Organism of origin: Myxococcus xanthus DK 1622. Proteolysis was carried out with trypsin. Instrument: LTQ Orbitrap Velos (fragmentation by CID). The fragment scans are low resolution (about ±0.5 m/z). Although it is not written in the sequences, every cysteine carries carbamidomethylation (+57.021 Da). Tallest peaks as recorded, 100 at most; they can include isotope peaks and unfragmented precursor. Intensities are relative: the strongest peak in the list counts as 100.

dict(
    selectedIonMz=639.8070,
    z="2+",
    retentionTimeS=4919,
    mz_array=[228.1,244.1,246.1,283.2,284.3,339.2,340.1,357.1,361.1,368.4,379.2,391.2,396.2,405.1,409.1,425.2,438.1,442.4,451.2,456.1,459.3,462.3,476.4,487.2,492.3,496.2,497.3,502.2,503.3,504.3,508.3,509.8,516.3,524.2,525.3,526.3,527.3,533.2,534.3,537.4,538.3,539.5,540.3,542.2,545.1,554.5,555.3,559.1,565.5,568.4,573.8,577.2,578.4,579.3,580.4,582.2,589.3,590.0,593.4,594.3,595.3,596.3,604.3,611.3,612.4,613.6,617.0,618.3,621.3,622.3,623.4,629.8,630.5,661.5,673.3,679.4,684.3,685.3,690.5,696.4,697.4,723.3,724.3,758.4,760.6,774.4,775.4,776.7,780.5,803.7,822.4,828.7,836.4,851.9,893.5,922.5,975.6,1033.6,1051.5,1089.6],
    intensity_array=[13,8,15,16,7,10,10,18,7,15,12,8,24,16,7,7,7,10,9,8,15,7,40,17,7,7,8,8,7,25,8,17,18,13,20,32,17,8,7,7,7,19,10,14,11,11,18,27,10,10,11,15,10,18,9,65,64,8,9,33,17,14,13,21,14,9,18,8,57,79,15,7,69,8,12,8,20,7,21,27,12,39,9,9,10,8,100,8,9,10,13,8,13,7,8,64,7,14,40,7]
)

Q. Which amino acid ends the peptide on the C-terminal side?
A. Arginine (R)

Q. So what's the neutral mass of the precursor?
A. Result 1277.599 Da; calc: (m/z − 1.00728) × 2.

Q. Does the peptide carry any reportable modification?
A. Negative.

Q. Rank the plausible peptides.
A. LNEFWLDDAR
Assignment confidence: high

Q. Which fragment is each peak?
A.
| m/z | ion |
|---|---|
| 246.1 | y2 |
| 361.1 | y3 |
| 476.4 | y4 |
| 589.3 | y5 |
| 775.4 | y6 |
| 922.5 | y7 |
| 1051.5 | y8 |
| 526.3 | y8++ |
| 228.1 | b2 |
| 357.1 | b3 |
| 504.3 | b4 |
| 339.2 | b3-H2O |
| 487.2 | b4-NH3 |
| 673.3 | b5-NH3 |
| 630.5 | parent-H2O++ |

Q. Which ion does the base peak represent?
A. The peak at m/z 775.4 is the ion y6, which here means the last 6 residues (WLDDAR), charge 1+.

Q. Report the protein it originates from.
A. DUF4340 domain-containing protein (MXAN_0446, Q1DF57), residues 111 to 120.